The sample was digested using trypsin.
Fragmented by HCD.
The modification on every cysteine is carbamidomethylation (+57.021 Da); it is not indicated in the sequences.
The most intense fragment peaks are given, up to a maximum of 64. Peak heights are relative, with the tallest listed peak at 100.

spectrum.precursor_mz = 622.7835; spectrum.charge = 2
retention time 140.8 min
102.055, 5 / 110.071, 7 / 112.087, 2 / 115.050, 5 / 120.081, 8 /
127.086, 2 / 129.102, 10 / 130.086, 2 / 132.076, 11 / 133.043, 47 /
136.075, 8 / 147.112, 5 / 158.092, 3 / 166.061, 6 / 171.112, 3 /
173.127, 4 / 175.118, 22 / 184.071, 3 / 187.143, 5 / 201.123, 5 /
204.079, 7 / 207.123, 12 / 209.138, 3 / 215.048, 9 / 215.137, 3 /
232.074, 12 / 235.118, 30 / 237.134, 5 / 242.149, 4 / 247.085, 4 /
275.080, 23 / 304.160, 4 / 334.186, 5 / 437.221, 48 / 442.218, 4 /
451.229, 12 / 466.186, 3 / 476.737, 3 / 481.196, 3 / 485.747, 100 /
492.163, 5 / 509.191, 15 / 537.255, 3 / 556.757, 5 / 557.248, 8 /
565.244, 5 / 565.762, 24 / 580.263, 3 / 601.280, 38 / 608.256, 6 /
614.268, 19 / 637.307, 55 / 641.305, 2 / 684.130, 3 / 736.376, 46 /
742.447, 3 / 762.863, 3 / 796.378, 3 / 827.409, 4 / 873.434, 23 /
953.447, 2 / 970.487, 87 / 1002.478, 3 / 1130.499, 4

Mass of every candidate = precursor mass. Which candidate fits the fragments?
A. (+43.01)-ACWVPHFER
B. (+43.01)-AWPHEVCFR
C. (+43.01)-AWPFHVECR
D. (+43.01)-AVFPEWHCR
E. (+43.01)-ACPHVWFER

E, i.e. (+43.01)-ACPHVWFER.

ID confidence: secure
What each peak is:
immonium E	102.055
immonium H	110.071
immonium R-NH3	112.087
b1+	115.050
immonium F	120.081
immonium C(cam)	133.043
y1-NH3+	158.092
y1+	175.118
int PH-CO	207.123
int HV-CO	209.138
int PH	235.118
int HV	237.134
a2+	247.085
b2+	275.080
y2+	304.160
int PHV	334.186
y6++	437.221
y3+	451.229
y7-H2O++	476.737
a4+	481.196
y7++	485.747
b4+	509.191
y8-H2O++	556.757
y8-NH3++	557.248
y8++	565.762
a5+	580.263
b5+	608.256
prec-NH3++	614.268
y4+	637.307
y5+	736.376
int PHVWFE	796.378
y6+	873.434
y7+	970.487